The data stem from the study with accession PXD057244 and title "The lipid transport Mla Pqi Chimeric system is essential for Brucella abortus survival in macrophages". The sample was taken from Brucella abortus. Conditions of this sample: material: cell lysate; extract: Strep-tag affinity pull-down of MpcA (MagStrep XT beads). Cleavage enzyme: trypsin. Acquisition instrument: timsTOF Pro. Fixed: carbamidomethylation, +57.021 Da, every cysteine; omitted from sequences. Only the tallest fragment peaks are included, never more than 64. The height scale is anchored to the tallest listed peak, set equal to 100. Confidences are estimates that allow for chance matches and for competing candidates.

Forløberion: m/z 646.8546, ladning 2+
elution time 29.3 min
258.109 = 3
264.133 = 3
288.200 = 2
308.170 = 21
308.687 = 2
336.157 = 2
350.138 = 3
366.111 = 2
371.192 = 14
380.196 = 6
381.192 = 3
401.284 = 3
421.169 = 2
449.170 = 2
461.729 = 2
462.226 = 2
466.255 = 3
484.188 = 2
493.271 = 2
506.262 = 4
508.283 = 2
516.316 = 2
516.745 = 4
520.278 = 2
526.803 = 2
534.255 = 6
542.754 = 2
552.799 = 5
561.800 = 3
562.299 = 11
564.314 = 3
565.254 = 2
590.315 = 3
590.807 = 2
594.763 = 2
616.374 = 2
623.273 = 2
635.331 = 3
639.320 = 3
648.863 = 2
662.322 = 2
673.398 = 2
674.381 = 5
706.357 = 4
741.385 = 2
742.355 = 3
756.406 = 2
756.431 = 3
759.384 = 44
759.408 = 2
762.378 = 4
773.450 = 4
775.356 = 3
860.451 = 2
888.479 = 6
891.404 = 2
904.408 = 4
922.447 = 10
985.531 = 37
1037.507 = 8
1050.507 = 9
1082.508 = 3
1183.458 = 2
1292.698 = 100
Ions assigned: parent = 1292.698, b8-18 = 759.384, y9 = 985.531, b3 = 308.170, b8-18(2+) = 380.196, y8 = 888.479, y10-18(2+) = 552.799, y6 = 674.381, y7 = 773.450, b7 = 706.357, y11(2+) = 590.315, y10(2+) = 561.800, y3 = 401.284, y7-17 = 756.431, y9(2+) = 493.271, y2 = 288.200, y4 = 516.316
Best match: LGHPDVSADILR
Posterior probability: 0.99
Close rivals: -
Modified residues: none
Monoisotopic mass: 1291.6884 Da
Precursor mass error: +4.8 ppm
Cleavages seen: 10 of 11
Source protein: Serine acetyltransferase (cysE, Q57CN1)
Protein's organism: Brucella abortus
Observed mass: 1291.695 Da
Order not fixed by the main ion series: L11-R12
Probably co-isolated: LEQYPDQLMR (2+, m/z 646.82): b3 = 371.192, b4 = 534.255, y7 = 922.447, y8 = 1050.507